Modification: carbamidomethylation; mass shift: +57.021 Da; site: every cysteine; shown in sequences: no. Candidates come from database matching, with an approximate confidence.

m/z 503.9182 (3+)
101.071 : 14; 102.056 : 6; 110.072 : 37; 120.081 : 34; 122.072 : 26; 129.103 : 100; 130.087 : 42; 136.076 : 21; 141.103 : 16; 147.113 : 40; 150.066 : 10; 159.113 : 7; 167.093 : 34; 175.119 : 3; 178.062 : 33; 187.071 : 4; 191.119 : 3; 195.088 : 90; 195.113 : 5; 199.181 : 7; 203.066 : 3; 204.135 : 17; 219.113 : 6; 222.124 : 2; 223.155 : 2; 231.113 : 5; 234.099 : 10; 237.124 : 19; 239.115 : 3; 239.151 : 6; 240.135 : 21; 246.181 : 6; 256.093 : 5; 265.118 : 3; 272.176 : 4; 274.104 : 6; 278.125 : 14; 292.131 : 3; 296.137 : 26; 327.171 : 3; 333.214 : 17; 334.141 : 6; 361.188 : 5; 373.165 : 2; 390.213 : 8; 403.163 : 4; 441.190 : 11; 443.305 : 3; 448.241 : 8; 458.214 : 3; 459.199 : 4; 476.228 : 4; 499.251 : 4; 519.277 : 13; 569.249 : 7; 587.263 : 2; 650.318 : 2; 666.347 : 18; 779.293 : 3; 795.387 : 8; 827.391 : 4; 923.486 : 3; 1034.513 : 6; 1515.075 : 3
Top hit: GHTYQKEFADSVK
Estimated probability: 99%
Formula: C67H100N18O22
Theoretical neutral mass: 1508.7260 Da
Share of listed intensity explained: 74%
Source protein: Knotted carbamoyltransferase YgeW (ygeW, A0A0B7GWW4)
Protein positions: 129-141
Precursor neutral mass: 1508.733 Da
Residues the ladder does not order: G1-H2
Peaks accounted for:
129.103 → y1-H2O+
195.088 → b2+
130.087 → y1-NH3+
147.113 → y1+
110.072 → immonium H
120.081 → immonium F
167.093 → a2+
296.137 → b3+
136.076 → immonium Y
237.124 → TY-CO internal
666.347 → y6+
333.214 → y3+
101.071 → immonium Q
278.125 → b3-H2O+
519.277 → y5+
441.190 → b4-H2O+
795.387 → y7+
448.241 → y4+
569.249 → b5-H2O+
1034.513 → y9-NH3+
274.104 → ADS internal
219.113 → FA internal
246.181 → y2+
102.056 → immonium E
334.141 → FAD internal
256.093 → ADS-H2O internal
187.071 → AD internal
459.199 → b4+
923.486 → y8+
203.066 → DS internal
191.119 → FA-CO internal
265.118 → TY internal
292.131 → YQ internal
239.115 → HT internal
587.263 → b5+

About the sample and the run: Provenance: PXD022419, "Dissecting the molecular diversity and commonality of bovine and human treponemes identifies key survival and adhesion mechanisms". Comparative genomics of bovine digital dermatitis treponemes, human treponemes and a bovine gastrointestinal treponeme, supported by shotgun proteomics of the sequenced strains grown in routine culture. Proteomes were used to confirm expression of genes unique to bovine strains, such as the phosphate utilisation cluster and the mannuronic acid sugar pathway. Proteolysis: trypsin. Mass spectrometer used: Q Exactive.